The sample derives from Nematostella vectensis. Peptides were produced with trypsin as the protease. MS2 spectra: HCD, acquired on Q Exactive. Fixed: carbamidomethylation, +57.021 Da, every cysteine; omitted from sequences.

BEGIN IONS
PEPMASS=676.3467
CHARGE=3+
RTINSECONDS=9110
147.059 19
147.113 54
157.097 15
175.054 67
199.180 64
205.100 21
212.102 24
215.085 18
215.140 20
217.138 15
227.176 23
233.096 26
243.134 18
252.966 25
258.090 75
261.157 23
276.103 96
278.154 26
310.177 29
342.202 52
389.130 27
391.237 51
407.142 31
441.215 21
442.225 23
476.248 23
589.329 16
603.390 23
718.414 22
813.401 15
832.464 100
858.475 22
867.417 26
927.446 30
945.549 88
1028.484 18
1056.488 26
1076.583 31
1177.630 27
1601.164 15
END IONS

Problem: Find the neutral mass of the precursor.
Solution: A neutral mass of 2026.018 Da follows from (m/z − 1.00728) × 3.

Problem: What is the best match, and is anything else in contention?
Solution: {"ILDLFQQIENLQMMYK": "confident, 99%"}

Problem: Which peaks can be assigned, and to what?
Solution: [(147.113, "y1"), (199.180, "a2"), (227.176, "b2"), (310.177, "y2"), (342.202, "b3"), (441.215, "y3"), (813.401, "y6"), (858.475, "b7"), (927.446, "y7"), (1056.488, "y8")]

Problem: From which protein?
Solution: Gamma-soluble NSF attachment protein (NEMVEDRAFT_v1g245363, A7SHU4), residues 183 to 198.

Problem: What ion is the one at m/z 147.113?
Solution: The ion at m/z 147.113 is y1, corresponding to the last residue (K), charge 1+.

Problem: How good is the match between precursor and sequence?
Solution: With a calculated m/z of 676.3495, the error comes to -4.2 ppm.